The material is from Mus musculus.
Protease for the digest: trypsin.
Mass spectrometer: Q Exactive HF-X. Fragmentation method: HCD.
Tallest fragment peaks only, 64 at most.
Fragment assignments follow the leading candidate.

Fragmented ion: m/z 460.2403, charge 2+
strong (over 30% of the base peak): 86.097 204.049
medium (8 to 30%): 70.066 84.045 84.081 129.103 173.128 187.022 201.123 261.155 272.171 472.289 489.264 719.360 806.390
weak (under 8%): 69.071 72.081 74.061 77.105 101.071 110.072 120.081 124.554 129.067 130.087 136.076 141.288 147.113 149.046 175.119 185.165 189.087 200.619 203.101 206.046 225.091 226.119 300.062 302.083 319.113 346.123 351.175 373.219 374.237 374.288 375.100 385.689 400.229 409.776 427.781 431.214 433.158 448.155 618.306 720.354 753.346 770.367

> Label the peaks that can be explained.
147.113 [y1], 261.155 [y2], 374.237 [y3], 489.264 [y4], 618.306 [y5], 719.360 [y6], 806.390 [y7], 201.123 [b2], 431.214 [b4], 129.103 [y1-18], 130.087 [y1-17], 351.175 [y6-18(2+)], 173.128 [a2], 189.087 [ST internal], 346.123 [TED internal], 433.158 [STED internal], 74.061 [Imm-T], 84.045 [Imm-E-18], 84.081 [Imm-K-17], 86.097 [Imm-L/I]

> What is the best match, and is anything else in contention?
ISTEDINK
Assignment confidence: 99%
Alternative assignments: none

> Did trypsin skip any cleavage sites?
None present.